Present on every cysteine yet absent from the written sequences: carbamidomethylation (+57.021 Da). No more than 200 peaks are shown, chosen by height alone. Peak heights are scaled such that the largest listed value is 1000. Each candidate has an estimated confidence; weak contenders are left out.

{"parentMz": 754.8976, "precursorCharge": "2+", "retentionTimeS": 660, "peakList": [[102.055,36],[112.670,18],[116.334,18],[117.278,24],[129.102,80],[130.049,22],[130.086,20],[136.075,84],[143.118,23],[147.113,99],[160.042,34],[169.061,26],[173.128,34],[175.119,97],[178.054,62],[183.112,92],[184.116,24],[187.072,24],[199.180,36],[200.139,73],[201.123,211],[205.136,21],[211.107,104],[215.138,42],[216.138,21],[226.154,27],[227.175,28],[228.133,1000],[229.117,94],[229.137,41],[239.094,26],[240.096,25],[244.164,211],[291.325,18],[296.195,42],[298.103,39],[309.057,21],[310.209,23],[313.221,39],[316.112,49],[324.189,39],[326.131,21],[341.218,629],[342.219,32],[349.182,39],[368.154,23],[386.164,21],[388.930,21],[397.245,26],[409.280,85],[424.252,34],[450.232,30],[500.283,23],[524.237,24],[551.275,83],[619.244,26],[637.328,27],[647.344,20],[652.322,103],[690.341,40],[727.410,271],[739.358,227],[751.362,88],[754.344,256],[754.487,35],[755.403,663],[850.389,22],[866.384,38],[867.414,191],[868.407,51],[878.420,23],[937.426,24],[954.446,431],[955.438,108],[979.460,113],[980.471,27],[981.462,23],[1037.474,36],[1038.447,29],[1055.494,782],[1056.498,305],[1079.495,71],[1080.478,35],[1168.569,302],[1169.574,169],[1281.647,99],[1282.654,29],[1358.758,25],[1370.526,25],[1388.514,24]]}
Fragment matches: 175.119 -> y1 +R | 349.182 -> y3 +SS | 450.232 -> y4 +T | 551.275 -> y5 +T | 652.322 -> y6 +T | 739.358 -> y7 +S | 867.414 -> y8 +Q | 954.446 -> y9 +S | 1055.494 -> y10 +T | 1168.569 -> y11 +L | 228.133 -> b2 +LN | 341.218 -> b3 +L | 850.389 -> y8-NH3 | 937.426 -> y9-NH3 | 1037.474 -> y10-H2O | 211.107 -> b2-NH3 | 324.189 -> b3-NH3 | 200.139 -> a2 | 313.221 -> a3 | 199.180 -> int(LL-CO) | 215.138 -> int(LT) | 227.175 -> int(LL) | 229.137 -> b2 iso1 | 342.219 -> b3 iso1 | 1056.498 -> y10 iso1 | 1169.574 -> y11 iso1
Candidate: LNLLTSQSTTTSSR (prob. 99%)
Chemical formula: C61H109N19O25
Calculated monoisotopic mass: 1507.7842 Da
Intensity explained: 55%
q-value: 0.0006
Source protein: Uncharacterized protein (DDB_G0270390, Q55BS3)
Measured neutral mass: 1507.781 Da

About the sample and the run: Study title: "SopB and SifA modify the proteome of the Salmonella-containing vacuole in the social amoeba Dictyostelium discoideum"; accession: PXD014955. Organisms in this study: Dictyostelium discoideum and Salmonella enterica subsp. enterica serovar Typhimurium str. 14028S. The study asks how the Salmonella Typhimurium effectors SopB and SifA remodel the Salmonella-containing vacuole in the amoeba Dictyostelium discoideum. Fractions enriched in the vacuoles were isolated from amoebae infected with wild-type, sopB or sifA bacteria and analysed by gel-fractionated shotgun proteomics. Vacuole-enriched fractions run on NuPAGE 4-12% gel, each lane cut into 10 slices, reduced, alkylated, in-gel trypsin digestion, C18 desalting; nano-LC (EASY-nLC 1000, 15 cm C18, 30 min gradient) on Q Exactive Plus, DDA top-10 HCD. Recorded for this sample: fraction: gel slice 1. Proteolysis: trypsin. The technique used to fragment the peptides was HCD.